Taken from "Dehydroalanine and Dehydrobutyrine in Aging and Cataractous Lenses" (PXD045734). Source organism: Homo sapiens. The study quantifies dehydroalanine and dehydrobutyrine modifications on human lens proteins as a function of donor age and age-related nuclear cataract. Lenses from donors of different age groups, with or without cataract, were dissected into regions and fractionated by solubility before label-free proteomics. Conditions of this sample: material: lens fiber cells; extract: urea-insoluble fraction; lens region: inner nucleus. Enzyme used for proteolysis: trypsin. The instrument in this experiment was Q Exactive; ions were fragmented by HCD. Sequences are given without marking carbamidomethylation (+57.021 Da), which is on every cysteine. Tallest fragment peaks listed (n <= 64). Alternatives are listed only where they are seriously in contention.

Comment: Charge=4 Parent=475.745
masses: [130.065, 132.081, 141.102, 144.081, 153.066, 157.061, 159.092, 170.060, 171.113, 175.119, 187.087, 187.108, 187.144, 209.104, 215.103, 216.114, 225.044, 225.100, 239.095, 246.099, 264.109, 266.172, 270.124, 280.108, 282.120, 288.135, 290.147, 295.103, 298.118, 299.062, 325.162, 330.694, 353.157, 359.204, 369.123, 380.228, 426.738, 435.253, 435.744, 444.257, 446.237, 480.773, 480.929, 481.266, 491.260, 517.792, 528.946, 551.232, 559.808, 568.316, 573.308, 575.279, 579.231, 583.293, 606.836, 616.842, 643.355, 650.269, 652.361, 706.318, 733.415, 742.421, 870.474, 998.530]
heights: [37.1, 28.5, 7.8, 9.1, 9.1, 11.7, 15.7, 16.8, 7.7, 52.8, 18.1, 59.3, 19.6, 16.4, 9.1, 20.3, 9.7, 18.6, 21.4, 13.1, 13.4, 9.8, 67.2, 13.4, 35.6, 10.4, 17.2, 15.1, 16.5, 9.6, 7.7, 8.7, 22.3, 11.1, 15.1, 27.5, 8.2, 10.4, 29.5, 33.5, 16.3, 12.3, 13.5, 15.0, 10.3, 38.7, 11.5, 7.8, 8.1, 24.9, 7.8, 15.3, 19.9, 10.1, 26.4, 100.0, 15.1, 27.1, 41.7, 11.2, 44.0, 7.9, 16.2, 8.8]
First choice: EWGSHAPTFQVQ(deam)SIRR
Posterior probability: 0.98
Molecular formula: C84H126N26O25; Matched intensity: 52%; Cleavages seen: 11 of 15; Organism: Homo sapiens; Measured neutral mass: 1898.951 Da
Assignments:
- 159.092: imm(W)
- 175.119: y1
- 209.104: internal HA
- 225.100: internal SH
- 264.109: internal GSH-H2O
- 266.172: y4²⁺
- 282.120: internal GSH
- 288.135: a2
- 298.118: b2-H2O
- 330.694: y5²⁺
- 353.157: internal GSHA
- 380.228: y6²⁺
- 435.253: y7-H2O²⁺
- 435.744: y7-NH3²⁺
- 444.257: y7²⁺
- 480.929: y12³⁺
- 481.266: y12³⁺ M+1
- 517.792: y8²⁺
- 528.946: y14³⁺
- 559.808: y9-NH3²⁺
- 568.316: y9²⁺
- 573.308: internal PTFQV
- 579.231: b5-H2O
- 616.842: y10²⁺
- 643.355: y5-NH3
- 650.269: b6-H2O
- 652.361: y11²⁺
- 742.421: y6-NH3
- 870.474: y7-NH3